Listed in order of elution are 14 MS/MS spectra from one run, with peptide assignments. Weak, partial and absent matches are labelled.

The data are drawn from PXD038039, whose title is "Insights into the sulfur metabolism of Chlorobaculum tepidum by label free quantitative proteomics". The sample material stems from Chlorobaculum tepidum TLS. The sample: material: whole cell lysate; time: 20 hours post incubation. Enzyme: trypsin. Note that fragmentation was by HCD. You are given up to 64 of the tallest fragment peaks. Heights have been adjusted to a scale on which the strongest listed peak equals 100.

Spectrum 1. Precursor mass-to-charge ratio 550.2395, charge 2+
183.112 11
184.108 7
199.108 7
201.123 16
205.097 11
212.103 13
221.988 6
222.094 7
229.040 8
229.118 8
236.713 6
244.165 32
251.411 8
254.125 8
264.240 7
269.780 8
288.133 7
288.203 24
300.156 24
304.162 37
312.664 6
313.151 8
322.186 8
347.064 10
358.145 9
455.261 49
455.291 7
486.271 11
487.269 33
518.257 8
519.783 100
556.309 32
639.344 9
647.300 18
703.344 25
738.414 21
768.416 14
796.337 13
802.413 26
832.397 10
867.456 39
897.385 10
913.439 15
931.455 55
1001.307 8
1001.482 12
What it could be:
  GFTM[Oxidation]EVDER [probable]
Calculated mass: 1098.4652 Da; Intensity explained: 10%; Bond coverage: 4 of 8
Matched peaks: y2 = 304.16; y4 = 518.26; y5 = 647.30; b2 = 205.10; b3-H2O = 288.13

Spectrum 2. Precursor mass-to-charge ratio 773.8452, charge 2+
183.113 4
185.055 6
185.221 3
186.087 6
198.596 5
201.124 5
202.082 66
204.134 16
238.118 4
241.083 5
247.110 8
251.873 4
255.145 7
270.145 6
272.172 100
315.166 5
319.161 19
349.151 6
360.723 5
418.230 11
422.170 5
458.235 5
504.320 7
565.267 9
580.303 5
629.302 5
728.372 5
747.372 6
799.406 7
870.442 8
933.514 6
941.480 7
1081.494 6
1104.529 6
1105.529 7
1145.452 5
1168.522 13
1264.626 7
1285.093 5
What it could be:
  SNLSGNYM[Oxidation]VM[Oxidation]VDGK [probable]
Calculated mass: 1545.6803 Da; Intensity explained: 36%; Bond coverage: 6 of 13
Matched peaks: y2 = 204.13; y3 = 319.16; y4 = 418.23; y5 = 565.27; b2 = 202.08; b3 = 315.17; y7-CH4SO = 747.37; y10-CH4SO = 1081.49; b2-NH3 = 185.06; internal-SGNY = 422.17

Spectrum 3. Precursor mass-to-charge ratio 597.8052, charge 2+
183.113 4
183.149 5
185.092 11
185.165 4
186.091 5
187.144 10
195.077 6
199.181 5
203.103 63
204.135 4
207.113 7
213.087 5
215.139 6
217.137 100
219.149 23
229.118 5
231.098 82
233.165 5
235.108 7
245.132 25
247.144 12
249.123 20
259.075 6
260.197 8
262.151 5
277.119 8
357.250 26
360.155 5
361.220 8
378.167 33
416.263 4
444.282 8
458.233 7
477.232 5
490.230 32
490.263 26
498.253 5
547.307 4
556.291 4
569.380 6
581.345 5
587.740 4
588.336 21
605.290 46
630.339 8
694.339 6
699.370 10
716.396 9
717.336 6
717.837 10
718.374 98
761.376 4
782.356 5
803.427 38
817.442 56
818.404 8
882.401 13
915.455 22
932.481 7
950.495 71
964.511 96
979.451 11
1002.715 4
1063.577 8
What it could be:
  TEFVIDEVSR [confident]
Calculated mass: 1193.5928 Da; Intensity explained: 52%; Bond coverage: 7 of 9
Matched peaks: y2 = 262.15; y3 = 361.22; y4 = 490.26; y5 = 605.29; y6 = 718.37; y7 = 817.44; y8 = 964.51; b2 = 231.10; b3 = 378.17; b4 = 477.23; b2-H2O = 213.09; b3-H2O = 360.16; b8-H2O = 915.46; a2 = 203.10; internal-FV-CO = 219.15; internal-ID = 229.12; internal-FV = 247.14; internal-EF-CO = 249.12; internal-EF = 277.12

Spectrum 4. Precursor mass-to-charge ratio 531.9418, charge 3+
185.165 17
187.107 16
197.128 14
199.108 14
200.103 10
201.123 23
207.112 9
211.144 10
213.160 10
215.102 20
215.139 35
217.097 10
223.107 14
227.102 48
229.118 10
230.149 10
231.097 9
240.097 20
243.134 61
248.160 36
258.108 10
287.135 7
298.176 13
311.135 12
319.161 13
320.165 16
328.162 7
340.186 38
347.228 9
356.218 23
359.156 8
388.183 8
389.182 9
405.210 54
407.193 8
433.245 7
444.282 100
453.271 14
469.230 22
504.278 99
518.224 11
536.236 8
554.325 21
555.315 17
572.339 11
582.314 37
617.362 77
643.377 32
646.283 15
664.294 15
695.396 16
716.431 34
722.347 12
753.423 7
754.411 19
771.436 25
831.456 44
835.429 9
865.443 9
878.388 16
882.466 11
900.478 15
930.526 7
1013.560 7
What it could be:
  FSATEQVDVIVTER [confident]
Calculated mass: 1592.8046 Da; Intensity explained: 32%; Bond coverage: 8 of 13
Matched peaks: y3 = 405.21; y4 = 504.28; y5 = 617.36; y6 = 716.43; y7 = 831.46; y8 = 930.53; b4 = 407.19; b5 = 536.24; b6 = 664.29; b8 = 878.39; y2-NH3 = 287.14; y3-NH3 = 388.18; b2-H2O = 217.10; b4-H2O = 389.18; b5-H2O = 518.22; b6-H2O = 646.28; a2 = 207.11; internal-TEQ = 359.16

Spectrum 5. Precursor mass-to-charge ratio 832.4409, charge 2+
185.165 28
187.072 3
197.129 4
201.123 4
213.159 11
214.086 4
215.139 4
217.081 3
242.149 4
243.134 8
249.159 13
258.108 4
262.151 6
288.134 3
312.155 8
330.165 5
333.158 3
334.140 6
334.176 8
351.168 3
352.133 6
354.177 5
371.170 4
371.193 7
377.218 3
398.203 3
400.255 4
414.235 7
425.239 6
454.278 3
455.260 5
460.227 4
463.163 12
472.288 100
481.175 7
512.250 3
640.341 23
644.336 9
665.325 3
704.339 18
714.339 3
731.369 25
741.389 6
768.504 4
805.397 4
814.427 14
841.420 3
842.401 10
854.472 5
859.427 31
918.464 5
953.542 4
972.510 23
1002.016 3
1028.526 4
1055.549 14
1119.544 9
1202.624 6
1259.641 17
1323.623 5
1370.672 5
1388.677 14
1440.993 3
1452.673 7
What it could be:
  YLGAELVLTPGAQGM[Oxidation]K [probable]
Calculated mass: 1662.8651 Da; Intensity explained: 18%; Bond coverage: 5 of 15
Matched peaks: y3 = 351.17; y7 = 704.34; y8 = 805.40; y9 = 918.46; b3 = 334.18; y3-H2O = 333.16; y3-NH3 = 334.14; y7-CH4SO = 640.34; y8-CH4SO = 741.39; y9-CH4SO = 854.47; y10-CH4SO = 953.54; y14-NH3 = 1370.67; a2 = 249.16
Apparently also in the isolation window: VIEGFM[Oxidation]IQSGDPLSR, charge 2, m/z 832.92; its peaks: b2 = 213.16; y2 = 262.15; y4 = 472.29; y6 = 644.34; y7 = 731.37; y8 = 859.43; y9 = 972.51; y10 = 1119.54; y13 = 1452.67

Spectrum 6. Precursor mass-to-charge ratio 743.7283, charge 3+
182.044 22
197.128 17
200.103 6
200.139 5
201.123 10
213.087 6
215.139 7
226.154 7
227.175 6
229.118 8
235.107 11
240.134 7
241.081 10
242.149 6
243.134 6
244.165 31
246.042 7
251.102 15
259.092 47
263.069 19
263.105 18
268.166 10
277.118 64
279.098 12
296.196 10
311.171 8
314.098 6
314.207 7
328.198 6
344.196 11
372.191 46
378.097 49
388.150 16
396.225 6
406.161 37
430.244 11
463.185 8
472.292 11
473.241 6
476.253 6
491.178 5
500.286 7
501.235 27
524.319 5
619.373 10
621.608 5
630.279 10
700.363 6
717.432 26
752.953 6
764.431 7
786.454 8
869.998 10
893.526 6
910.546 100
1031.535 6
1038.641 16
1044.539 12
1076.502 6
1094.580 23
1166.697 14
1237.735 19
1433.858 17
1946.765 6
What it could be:
  DM[Oxidation]DLYAAPVAQKPLQVALNR [probable]
Calculated mass: 2228.1623 Da; Intensity explained: 36%; Bond coverage: 9 of 19
Matched peaks: y8 = 910.55; y9 = 1038.64; y10 = 1166.70; y11 = 1237.74; y11^2+ = 619.37; y13 = 1433.86; y13^2+ = 717.43; y14^2+ = 752.95; y16^2+ = 870.00; b2 = 263.07; b3 = 378.10; b4 = 491.18; y8-NH3 = 893.53; b3-CH4SO = 314.10; a4 = 463.19; internal-AAP = 240.13; internal-APV = 268.17; internal-AQK = 328.20; internal-PVAQ = 396.23; internal-PVAQK = 524.32

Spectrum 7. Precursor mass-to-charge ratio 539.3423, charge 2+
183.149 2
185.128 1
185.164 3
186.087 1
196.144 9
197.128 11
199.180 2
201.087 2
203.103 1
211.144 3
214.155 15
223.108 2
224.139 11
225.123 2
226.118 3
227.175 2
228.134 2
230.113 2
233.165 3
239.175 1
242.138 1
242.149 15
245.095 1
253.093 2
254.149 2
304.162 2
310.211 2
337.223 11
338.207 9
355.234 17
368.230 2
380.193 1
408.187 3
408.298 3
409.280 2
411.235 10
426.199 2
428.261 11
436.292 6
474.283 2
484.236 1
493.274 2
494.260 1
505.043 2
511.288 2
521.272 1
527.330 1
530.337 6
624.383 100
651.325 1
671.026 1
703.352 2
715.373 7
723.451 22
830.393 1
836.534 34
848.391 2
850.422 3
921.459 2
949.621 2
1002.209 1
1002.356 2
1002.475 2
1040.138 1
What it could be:
  QLLVPVPGVR [confident]
Calculated mass: 1076.6706 Da; Intensity explained: 77%; Bond coverage: 6 of 9
Matched peaks: y4 = 428.26; y5 = 527.33; y6 = 624.38; y7 = 723.45; y8 = 836.53; y9 = 949.62; b2 = 242.15; b3 = 355.23; y4-NH3 = 411.24; b2-H2O = 224.14; b2-NH3 = 225.12; b3-H2O = 337.22; b3-NH3 = 338.21; b4-H2O = 436.29; a2 = 214.16; precursor-H2O^2+ = 530.34; internal-VP = 197.13; internal-LL-CO = 199.18; internal-LL = 227.18; internal-VPG = 254.15; internal-LVP = 310.21; internal-LVPV = 409.28

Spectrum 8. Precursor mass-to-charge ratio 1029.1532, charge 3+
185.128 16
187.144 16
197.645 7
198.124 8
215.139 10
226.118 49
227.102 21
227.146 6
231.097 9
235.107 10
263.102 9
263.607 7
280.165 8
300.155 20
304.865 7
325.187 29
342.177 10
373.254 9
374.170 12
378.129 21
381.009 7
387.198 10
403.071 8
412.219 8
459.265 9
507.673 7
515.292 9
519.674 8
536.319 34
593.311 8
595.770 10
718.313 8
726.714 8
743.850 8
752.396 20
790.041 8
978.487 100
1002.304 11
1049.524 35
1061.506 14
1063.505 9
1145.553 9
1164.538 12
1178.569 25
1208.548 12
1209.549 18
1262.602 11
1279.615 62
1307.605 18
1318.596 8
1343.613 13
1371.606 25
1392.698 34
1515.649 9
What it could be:
  AIDFDVVSNPEFLKEGDAVDDFM[Oxidation]KPDR [possible]
Matched peaks: y3 = 387.20; y4 = 515.29; y10 = 1209.55; y22^2+ = 1262.60; b2 = 185.13; b3 = 300.16; y10-CH4SO = 1145.55
Apparently also in the isolation window: TIM[Oxidation]GGIHSTFM[Oxidation]YPQVLTEAPETDYVVR, charge 3, m/z 1029.83; its peaks: b2 = 215.14; y3 = 373.25; y4 = 536.32; y6 = 752.40; y8 = 978.49; y9 = 1049.52; b10 = 1061.51; y10 = 1178.57; b11 = 1208.55; y11 = 1279.62; b12 = 1371.61; y12 = 1392.70

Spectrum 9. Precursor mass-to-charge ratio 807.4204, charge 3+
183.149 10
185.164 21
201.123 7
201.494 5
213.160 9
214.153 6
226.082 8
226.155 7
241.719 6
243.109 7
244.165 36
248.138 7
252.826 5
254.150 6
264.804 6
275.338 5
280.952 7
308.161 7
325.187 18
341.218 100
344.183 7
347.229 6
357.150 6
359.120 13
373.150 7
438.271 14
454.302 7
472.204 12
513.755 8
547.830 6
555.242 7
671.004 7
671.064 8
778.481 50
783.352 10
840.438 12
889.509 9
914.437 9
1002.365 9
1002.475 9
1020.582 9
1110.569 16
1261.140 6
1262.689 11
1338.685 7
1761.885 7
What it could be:
  IVNDELTEIMGGQNQPLNLPPK [probable]
Calculated mass: 2419.2417 Da; Intensity explained: 62%; Bond coverage: 8 of 21
Matched peaks: y2 = 244.17; y3 = 341.22; y4 = 454.30; y7 = 778.48; y9 = 1020.58; y12 = 1262.69; b2 = 213.16; b8 = 914.44; y2-H2O = 226.16; y8-NH3 = 889.51; a2 = 185.16; internal-QN = 243.11; internal-PLN = 325.19; internal-ELT = 344.18; internal-GGQN = 357.15; internal-NDE = 359.12; internal-PLNL = 438.27; internal-NDEL = 472.20

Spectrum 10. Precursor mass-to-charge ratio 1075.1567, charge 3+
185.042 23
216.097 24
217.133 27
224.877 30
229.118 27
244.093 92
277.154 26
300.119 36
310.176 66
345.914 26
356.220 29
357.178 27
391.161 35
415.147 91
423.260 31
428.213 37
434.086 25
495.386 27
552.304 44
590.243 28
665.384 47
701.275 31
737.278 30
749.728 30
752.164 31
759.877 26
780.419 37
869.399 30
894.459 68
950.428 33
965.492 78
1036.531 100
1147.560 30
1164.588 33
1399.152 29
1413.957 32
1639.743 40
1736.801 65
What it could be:
  AINEFETYLDQYPSDDSAQAANDLELYK [probable]
Calculated mass: 3222.4517 Da; Intensity explained: 72%; Bond coverage: 13 of 27
Matched peaks: y2 = 310.18; y3 = 423.26; y4 = 552.30; y5 = 665.38; y6 = 780.42; y7 = 894.46; y8 = 965.49; y9 = 1036.53; y10 = 1164.59; y15 = 1639.74; y16 = 1736.80; y17^2+ = 950.43; b4 = 428.21; y10-NH3 = 1147.56; internal-NE-CO = 216.10; internal-LD = 229.12; internal-NE = 244.09; internal-YL = 277.15; internal-PSD = 300.12; internal-LEL = 356.22; internal-INE = 357.18; internal-NEF = 391.16; internal-PSDD = 415.15

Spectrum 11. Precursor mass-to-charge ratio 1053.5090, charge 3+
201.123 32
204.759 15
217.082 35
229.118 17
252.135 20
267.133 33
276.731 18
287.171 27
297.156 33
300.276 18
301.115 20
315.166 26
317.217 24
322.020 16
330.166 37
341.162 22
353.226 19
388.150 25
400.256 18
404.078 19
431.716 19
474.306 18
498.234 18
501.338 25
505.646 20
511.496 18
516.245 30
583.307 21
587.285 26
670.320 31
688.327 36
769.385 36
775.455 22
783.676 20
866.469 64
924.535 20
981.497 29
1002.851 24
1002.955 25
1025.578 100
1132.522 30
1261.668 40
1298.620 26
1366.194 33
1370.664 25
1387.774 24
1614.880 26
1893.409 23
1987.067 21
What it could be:
  VETFGLNGNAEWTAADIATDTDGTSFTVVR [possible]
Matched peaks: y4 = 474.31; y8 = 866.47; y9 = 981.50; y12 = 1298.62; b2 = 229.12; b3 = 330.17; b11 = 1132.52; b5-H2O = 516.25; a2 = 201.12

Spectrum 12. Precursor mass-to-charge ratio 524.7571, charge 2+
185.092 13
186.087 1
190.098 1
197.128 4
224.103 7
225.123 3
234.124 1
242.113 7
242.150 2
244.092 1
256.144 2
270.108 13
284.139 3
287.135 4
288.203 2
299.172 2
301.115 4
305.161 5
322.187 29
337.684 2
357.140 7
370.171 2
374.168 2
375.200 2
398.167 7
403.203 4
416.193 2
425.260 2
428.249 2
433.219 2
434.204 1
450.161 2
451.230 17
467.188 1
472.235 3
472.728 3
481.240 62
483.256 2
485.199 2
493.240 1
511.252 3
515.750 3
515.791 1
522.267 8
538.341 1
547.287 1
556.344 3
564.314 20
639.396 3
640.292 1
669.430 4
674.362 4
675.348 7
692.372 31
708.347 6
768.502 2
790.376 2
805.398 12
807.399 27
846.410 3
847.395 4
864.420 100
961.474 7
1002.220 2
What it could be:
  [Acetyl]-MSLDNNKGK [possible]
Matched peaks: y6 = 675.35; b3 = 374.17; precursor-H2O^2+ = 515.75
Apparently also in the isolation window: KINSLLVPWFAER, charge 3, m/z 524.97; its peaks: y3 = 375.20; y4 = 522.27; b5 = 556.34; b6 = 669.43; y5 = 708.35; b7 = 768.50; y6 = 805.40

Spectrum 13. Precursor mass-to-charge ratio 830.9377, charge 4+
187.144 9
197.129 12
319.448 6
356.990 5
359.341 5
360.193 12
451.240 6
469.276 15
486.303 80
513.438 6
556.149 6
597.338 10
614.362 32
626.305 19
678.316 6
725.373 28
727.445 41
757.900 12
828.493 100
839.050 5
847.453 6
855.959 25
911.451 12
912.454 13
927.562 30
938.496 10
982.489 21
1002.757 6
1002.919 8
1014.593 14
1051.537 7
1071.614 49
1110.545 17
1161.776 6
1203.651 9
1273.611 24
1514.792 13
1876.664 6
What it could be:
  LNNHFVWAQYKIPVYSSAMGSVTLQPTLR [confident]
Calculated mass: 3319.7176 Da; Intensity explained: 85%; Bond coverage: 15 of 28
Matched peaks: y4 = 486.30; y5 = 614.36; y6 = 727.45; y7 = 828.49; y8 = 927.56; y9 = 1014.59; y10 = 1071.61; b5 = 626.31; b6 = 725.37; b7 = 911.45; b8 = 982.49; b9 = 1110.55; b10 = 1273.61; b12 = 1514.79; b12^2+ = 757.90; b14^2+ = 855.96; y4-NH3 = 469.28; y5-NH3 = 597.34; b14-NH3^2+ = 847.45; b18-NH3^2+ = 1051.54; internal-PV = 197.13; internal-PVY = 360.19; b7 13C = 912.45

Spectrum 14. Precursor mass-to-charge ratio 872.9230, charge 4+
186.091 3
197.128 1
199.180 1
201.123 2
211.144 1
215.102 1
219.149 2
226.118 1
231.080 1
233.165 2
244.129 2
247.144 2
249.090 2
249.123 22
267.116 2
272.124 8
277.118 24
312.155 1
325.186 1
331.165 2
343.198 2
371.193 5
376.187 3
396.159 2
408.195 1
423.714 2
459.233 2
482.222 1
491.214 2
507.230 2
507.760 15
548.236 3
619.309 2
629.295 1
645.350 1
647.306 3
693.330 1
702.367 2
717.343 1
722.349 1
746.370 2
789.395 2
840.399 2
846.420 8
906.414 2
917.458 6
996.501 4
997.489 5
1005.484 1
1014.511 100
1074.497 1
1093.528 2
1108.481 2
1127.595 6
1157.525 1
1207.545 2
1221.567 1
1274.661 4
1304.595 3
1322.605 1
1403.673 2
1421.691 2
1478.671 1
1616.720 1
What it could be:
  FEVDGVVFEDGSKLESDLTM[Oxidation]FIPAGSGHSVFR [probable]
Calculated mass: 3487.6606 Da; Intensity explained: 84%; Bond coverage: 15 of 31
Matched peaks: y5 = 645.35; y6 = 702.37; y7 = 789.40; y8 = 846.42; y8^2+ = 423.71; y9 = 917.46; y9^2+ = 459.23; y10 = 1014.51; y10^2+ = 507.76; y11 = 1127.60; y12 = 1274.66; y13 = 1421.69; b2 = 277.12; b3 = 376.19; b4 = 491.21; b5 = 548.24; b6 = 647.31; b7 = 746.37; y10-H2O = 996.50; y10-NH3 = 997.49; b6-H2O = 629.30; a2 = 249.12; a6 = 619.31; internal-IP = 211.14; internal-VD = 215.10; internal-VF-CO = 219.15; internal-PAG = 226.12; internal-TM[Oxidation]-H2O = 231.08; internal-VF = 247.14; internal-TM[Oxidation] = 249.09; internal-VDG = 272.12; internal-VDGV = 371.19; internal-TM[Oxidation]F = 396.16; internal-M[Oxidation]FI = 408.20; internal-PAGSGH = 507.23